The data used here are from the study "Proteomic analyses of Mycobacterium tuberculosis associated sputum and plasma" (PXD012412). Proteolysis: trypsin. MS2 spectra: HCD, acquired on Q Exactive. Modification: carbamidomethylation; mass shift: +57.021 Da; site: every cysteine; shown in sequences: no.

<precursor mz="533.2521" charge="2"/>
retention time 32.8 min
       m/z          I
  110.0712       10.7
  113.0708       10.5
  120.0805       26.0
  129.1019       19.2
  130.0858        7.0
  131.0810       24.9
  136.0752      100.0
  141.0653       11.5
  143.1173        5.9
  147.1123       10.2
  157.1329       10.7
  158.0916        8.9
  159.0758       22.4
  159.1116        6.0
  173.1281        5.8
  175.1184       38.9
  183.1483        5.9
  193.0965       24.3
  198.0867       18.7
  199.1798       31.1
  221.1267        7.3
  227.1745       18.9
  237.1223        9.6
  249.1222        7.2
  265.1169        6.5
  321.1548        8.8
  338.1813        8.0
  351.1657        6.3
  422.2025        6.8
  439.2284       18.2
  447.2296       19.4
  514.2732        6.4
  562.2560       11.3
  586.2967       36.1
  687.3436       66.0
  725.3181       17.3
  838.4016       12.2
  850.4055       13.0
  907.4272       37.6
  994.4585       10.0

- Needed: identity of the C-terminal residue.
  R (arginine).

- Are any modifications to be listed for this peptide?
  None.

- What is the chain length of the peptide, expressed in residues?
  Number of residues: 9.

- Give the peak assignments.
  175.12  y1
338.18  y2
439.23  y3
586.30  y4
687.34  y5
850.41  y6
907.43  y7
994.46  y8
159.08  b2
158.09  y1-NH3
321.15  y2-NH3
422.20  y3-NH3
141.07  b2-H2O
198.09  b3-H2O
131.08  a2
221.13  int(TF-CO)
237.12  int(YT-CO)
249.12  int(TF)
265.12  int(YT)
120.08  imm. F
136.08  imm. Y

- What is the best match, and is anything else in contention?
  - ASGYTFTYR	99%
Another precursor seems to contribute: LLIYDASNR/2 at m/z 532.79, with b2 227.17, y4 447.23, y5 562.26, y6 725.32, y7 838.40